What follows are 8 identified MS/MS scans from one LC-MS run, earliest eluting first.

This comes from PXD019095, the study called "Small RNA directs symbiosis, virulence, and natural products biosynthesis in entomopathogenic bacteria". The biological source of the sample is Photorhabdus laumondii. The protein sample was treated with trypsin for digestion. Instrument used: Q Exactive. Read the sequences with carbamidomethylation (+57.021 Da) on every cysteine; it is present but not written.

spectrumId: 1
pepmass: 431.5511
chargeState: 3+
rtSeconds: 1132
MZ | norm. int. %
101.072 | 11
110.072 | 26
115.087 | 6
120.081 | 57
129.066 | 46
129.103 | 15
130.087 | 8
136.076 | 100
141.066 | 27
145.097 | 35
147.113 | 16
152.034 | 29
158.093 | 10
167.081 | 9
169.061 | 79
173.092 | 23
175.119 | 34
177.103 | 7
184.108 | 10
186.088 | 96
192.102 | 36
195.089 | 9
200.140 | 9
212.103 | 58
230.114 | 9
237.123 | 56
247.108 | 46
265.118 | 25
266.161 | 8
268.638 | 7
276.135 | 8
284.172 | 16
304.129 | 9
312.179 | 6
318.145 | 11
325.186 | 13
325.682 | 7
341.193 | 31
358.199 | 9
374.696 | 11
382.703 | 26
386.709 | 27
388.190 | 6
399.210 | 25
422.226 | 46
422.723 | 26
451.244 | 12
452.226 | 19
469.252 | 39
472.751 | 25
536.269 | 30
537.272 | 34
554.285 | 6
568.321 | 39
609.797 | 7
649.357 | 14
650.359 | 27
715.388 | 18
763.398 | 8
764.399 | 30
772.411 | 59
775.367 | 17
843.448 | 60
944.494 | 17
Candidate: GQYTAGFVQGHK
Assignment confidence: 99%
Alternatives: n/a
Matched peaks: 147.113 y(1), 284.172 y(2), 341.193 y(3), 469.252 y(4), 568.321 y(5), 715.388 y(6), 358.199 y(6)(2+), 772.411 y(7), 386.709 y(7)(2+), 843.448 y(8), 422.226 y(8)(2+), 944.494 y(9), 472.751 y(9)(2+), 554.285 y(10)(2+), 186.088 b(2), 129.103 y(1)-18, 130.087 y(1)-17, 266.161 y(2)-18, 451.244 y(4)-18, 452.226 y(4)-17, 609.797 y(11)-17(2+), 169.061 b(2)-17, 158.093 a(2), 129.066 internal-AG, 145.097 internal-TA-28, 173.092 internal-TA, 195.089 internal-GH, 212.103 internal-TAG-18, 230.114 internal-TAG, 237.123 internal-YT-28, 247.108 internal-YT-18, 265.118 internal-YT, 276.135 internal-AGF, 101.072 imm Q, 110.072 imm H, 120.081 imm F, 136.076 imm Y, 422.723 y(8)(2+) M+1

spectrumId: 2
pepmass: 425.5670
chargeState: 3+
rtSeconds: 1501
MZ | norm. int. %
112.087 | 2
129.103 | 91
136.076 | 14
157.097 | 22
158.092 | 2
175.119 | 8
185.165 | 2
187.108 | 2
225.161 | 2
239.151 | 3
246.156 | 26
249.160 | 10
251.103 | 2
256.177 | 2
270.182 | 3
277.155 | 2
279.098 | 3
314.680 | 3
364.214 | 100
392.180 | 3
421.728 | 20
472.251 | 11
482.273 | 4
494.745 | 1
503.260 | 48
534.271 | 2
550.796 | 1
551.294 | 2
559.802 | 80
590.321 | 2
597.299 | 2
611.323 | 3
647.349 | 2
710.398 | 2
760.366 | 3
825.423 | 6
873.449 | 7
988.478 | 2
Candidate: GVLYDVRPEAR
Assignment confidence: 99%
Alternatives: n/a
Matched peaks: 175.119 y(1), 246.156 y(2), 472.251 y(4), 314.680 y(5)(2+), 364.214 y(6)(2+), 421.728 y(7)(2+), 503.260 y(8)(2+), 559.802 y(9)(2+), 157.097 b(2), 270.182 b(3), 550.796 b(10)(2+), 158.092 y(1)-17, 611.323 y(5)-17, 710.398 y(6)-17, 825.423 y(7)-17, 988.478 y(8)-17, 494.745 y(8)-17(2+), 551.294 y(9)-17(2+), 129.103 a(2), 249.160 internal-LY-28, 251.103 internal-YD-28, 256.177 internal-VR, 277.155 internal-LY, 279.098 internal-YD, 392.180 internal-LYD, 482.273 internal-VRPE, 534.271 internal-YDVR, 112.087 imm R-17, 136.076 imm Y

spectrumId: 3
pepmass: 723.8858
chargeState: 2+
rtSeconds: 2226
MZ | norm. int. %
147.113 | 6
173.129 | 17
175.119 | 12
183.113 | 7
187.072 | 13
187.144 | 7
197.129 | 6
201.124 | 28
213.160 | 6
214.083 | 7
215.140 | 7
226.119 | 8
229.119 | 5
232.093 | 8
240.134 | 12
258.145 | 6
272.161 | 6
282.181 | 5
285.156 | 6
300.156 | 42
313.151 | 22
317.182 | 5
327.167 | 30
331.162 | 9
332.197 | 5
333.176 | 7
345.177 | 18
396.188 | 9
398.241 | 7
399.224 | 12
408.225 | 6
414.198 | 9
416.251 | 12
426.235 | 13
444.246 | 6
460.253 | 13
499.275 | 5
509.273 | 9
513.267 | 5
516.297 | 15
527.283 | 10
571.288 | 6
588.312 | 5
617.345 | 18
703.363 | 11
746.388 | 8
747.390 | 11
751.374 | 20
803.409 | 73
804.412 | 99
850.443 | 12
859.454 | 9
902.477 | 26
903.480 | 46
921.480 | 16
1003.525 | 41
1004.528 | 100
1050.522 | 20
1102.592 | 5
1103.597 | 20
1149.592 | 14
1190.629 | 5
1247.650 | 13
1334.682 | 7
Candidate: LSGSVTVGETPIMR
Assignment confidence: 99%
Alternatives: n/a
Matched peaks: 175.119 y(1), 516.297 y(4), 617.345 y(5), 746.388 y(6), 803.409 y(7), 902.477 y(8), 1003.525 y(9), 1102.592 y(10), 201.124 b(2), 258.145 b(3), 345.177 b(4), 444.246 b(5), 499.275 y(4)-17, 183.113 b(2)-18, 240.134 b(3)-18, 327.167 b(4)-18, 426.235 b(5)-18, 527.283 b(6)-18, 173.129 a(2), 317.182 a(4), 416.251 a(5), 214.083 internal-SGS-18, 232.093 internal-SGS, 331.162 internal-SGSV
Probable second peptide in the scan: DAIVEAVYQGAGQK, 2+, precursor 724.87. Ions: 147.113 y(1), 187.072 b(2), 300.156 b(3), 332.197 y(3), 399.224 b(4), 460.253 y(5), 588.312 y(6), 751.374 y(7), 850.443 y(8), 921.480 y(9), 1050.522 y(10), 1149.592 y(11)

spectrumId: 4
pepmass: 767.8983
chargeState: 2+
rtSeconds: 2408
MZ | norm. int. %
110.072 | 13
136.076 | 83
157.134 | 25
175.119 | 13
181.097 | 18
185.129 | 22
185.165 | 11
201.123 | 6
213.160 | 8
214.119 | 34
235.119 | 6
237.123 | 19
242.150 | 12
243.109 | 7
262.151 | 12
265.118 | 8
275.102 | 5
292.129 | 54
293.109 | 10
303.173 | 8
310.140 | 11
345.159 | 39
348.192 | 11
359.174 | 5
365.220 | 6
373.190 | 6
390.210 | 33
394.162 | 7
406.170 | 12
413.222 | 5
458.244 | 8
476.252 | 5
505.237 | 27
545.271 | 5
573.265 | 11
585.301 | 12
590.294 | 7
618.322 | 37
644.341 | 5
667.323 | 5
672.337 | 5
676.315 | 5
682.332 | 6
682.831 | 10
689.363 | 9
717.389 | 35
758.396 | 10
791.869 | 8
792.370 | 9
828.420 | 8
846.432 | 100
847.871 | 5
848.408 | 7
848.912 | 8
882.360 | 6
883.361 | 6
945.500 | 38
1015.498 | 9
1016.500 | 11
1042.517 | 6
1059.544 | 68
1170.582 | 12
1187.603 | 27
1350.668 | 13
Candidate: ALYQNVEVLDSGAR
Assignment confidence: 99%
Alternatives: n/a
Matched peaks: 175.119 y(1), 390.210 y(4), 505.237 y(5), 618.322 y(6), 717.389 y(7), 846.432 y(8), 945.500 y(9), 1059.544 y(10), 1187.603 y(11), 1350.668 y(12), 185.129 b(2), 348.192 b(3), 476.252 b(4), 590.294 b(5), 689.363 b(6), 828.420 y(8)-18, 1042.517 y(10)-17, 1170.582 y(11)-17, 585.301 y(11)-18(2+), 667.323 y(12)-17(2+), 458.244 b(4)-18, 573.265 b(5)-17, 672.337 b(6)-17, 157.134 a(2), 185.165 internal-VL-28, 213.160 internal-VL, 214.119 internal-NV, 243.109 internal-QN, 292.129 internal-YQ, 406.170 internal-YQN, 136.076 imm Y

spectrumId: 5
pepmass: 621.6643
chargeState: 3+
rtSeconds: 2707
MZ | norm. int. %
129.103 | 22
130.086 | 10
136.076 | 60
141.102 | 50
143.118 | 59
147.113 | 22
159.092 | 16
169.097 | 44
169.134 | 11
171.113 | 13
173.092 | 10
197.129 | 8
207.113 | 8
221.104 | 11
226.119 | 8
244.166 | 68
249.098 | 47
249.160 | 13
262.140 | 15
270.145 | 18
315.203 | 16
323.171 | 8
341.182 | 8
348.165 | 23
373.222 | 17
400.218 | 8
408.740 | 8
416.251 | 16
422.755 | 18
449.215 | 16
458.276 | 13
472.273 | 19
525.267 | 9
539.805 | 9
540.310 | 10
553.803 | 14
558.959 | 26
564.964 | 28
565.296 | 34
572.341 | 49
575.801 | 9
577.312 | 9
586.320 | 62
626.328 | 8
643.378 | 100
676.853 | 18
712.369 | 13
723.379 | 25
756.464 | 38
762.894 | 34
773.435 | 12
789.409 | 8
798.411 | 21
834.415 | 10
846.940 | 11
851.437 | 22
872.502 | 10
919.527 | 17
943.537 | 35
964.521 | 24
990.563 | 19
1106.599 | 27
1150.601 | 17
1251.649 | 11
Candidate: GIPATATTWLQHPNIDK
Assignment confidence: 99%
Alternatives: n/a
Matched peaks: 147.113 y(1), 262.140 y(2), 586.320 y(5), 723.379 y(6), 851.437 y(7), 964.521 y(8), 1150.601 y(9), 575.801 y(9)(2+), 1251.649 y(10), 626.328 y(10)(2+), 676.853 y(11)(2+), 712.369 y(12)(2+), 762.894 y(13)(2+), 798.411 y(14)(2+), 846.940 y(15)(2+), 564.964 y(15)(3+), 171.113 b(2), 129.103 y(1)-18, 130.086 y(1)-17, 834.415 y(7)-17, 789.409 y(14)-18(2+), 143.118 a(2), 270.145 internal-PAT, 341.182 internal-PATA, 565.296 internal-WLQH, 159.092 imm W

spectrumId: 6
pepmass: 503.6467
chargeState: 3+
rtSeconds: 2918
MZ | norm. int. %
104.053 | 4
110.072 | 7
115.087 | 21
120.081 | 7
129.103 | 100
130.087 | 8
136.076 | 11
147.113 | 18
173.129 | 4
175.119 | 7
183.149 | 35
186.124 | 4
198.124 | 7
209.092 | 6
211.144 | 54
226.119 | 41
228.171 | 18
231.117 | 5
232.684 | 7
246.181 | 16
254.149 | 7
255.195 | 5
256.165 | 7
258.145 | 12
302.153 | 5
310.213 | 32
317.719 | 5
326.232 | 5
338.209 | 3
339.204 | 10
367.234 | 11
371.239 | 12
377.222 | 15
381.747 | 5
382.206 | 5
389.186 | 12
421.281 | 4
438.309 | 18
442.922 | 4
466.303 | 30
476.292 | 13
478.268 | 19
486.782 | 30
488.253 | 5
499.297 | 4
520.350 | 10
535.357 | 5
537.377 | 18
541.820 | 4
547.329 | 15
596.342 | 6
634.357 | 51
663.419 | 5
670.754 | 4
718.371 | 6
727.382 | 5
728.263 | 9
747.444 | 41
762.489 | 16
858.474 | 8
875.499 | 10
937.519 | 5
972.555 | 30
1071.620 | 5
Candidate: VKPIVPQLSAVMVK
Assignment confidence: 99%
Alternatives: n/a
Matched peaks: 147.113 y(1), 246.181 y(2), 377.222 y(3), 476.292 y(4), 547.329 y(5), 634.357 y(6), 747.444 y(7), 875.499 y(8), 972.555 y(9), 486.782 y(9)(2+), 1071.620 y(10), 228.171 b(2), 438.309 b(4), 537.377 b(5), 317.719 b(6)(2+), 762.489 b(7), 381.747 b(7)(2+), 129.103 y(1)-18, 130.087 y(1)-17, 858.474 y(8)-17, 478.268 y(9)-17(2+), 211.144 b(2)-17, 421.281 b(4)-17, 520.350 b(5)-17, 198.124 internal-PQ-28, 226.119 internal-PQ, 231.117 internal-VM, 258.145 internal-SAV, 302.153 internal-AVM, 310.213 internal-PIV, 339.204 internal-PQL, 389.186 internal-SAVM, 596.342 internal-PQLSAV, 104.053 imm M

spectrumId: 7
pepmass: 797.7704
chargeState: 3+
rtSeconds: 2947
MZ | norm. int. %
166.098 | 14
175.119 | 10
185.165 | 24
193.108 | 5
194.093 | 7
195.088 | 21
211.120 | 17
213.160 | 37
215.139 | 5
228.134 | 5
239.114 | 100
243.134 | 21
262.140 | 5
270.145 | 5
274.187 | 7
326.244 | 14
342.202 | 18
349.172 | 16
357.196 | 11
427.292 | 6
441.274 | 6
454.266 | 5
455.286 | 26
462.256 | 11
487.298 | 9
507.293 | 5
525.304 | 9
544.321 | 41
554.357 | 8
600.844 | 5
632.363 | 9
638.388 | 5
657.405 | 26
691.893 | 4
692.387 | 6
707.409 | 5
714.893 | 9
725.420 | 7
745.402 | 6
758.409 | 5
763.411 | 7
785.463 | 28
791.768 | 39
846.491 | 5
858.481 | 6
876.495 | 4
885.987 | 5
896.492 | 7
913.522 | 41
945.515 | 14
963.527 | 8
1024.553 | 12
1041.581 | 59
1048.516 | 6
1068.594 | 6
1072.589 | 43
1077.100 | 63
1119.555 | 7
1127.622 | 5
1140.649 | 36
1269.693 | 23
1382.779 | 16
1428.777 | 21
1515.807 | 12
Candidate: HTPATIAALSPMKPETIGIISDK
Assignment confidence: 99%
Alternatives: n/a
Matched peaks: 262.140 y(2), 349.172 y(3), 462.256 y(4), 632.363 y(6), 846.491 y(8), 1072.589 y(10), 600.844 y(11)(2+), 1428.777 y(13), 714.893 y(13)(2+), 1515.807 y(14), 758.409 y(14)(2+), 885.987 y(17)(2+), 1077.100 y(21)(2+), 1127.622 y(22)(2+), 239.114 b(2), 763.411 b(8), 876.495 b(9), 963.527 b(10), 1068.594 y(21)-17(2+), 745.402 b(8)-18, 858.481 b(9)-18, 945.515 b(10)-18, 211.120 a(2), 791.768 parent-18(3+), 215.139 internal-TI, 270.145 internal-TPA, 357.196 internal-PMK, 454.266 internal-PATIA, 525.304 internal-PATIAA
Probable second peptide in the scan: LVLEVQQQLGGGVVR, 2+, precursor 797.97. Ions: 175.119 y(1), 213.160 b(2), 274.187 y(2), 326.244 b(3), 455.286 b(4), 487.298 y(5), 544.321 y(6), 554.357 b(5), 657.405 y(7), 785.463 y(8), 913.522 y(9), 1041.581 y(10), 1140.649 y(11), 1269.693 y(12), 1382.779 y(13)

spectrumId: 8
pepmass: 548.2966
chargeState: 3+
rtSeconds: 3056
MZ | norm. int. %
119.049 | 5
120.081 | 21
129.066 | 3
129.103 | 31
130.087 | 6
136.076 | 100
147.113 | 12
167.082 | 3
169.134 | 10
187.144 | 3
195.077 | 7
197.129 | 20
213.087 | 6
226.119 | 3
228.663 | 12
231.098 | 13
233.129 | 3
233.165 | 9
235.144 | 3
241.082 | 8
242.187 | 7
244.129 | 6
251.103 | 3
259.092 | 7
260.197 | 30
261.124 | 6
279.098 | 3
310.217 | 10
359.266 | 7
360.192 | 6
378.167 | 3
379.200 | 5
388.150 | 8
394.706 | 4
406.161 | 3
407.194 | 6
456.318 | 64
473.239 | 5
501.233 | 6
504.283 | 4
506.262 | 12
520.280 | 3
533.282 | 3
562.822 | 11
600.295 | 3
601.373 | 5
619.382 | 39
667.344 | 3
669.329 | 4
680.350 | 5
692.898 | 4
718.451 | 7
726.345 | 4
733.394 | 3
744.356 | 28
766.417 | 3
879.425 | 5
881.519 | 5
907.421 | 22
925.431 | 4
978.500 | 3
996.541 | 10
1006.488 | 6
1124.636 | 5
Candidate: EEFIKDYVYPVLK
Assignment confidence: 99%
Alternatives: n/a
Matched peaks: 147.113 y(1), 260.197 y(2), 359.266 y(3), 456.318 y(4), 228.663 y(4)(2+), 619.382 y(5), 718.451 y(6), 881.519 y(7), 996.541 y(8), 1124.636 y(9), 562.822 y(9)(2+), 692.898 y(11)(2+), 259.092 b(2), 406.161 b(3), 925.431 b(7), 129.103 y(1)-18, 130.087 y(1)-17, 242.187 y(2)-18, 241.082 b(2)-18, 388.150 b(3)-18, 501.233 b(4)-18, 744.356 b(6)-18, 907.421 b(7)-18, 1006.488 b(8)-18, 231.098 a(2), 378.167 a(3), 169.134 internal-PV-28, 197.129 internal-PV, 233.129 internal-YP-28, 244.129 internal-KD, 251.103 internal-DY-28, 261.124 internal-YP, 279.098 internal-DY, 310.217 internal-PVL, 360.192 internal-VYP, 407.194 internal-KDY, 504.283 internal-FIKD, 506.262 internal-KDYV, 520.280 internal-IKDY, 120.081 imm F, 136.076 imm Y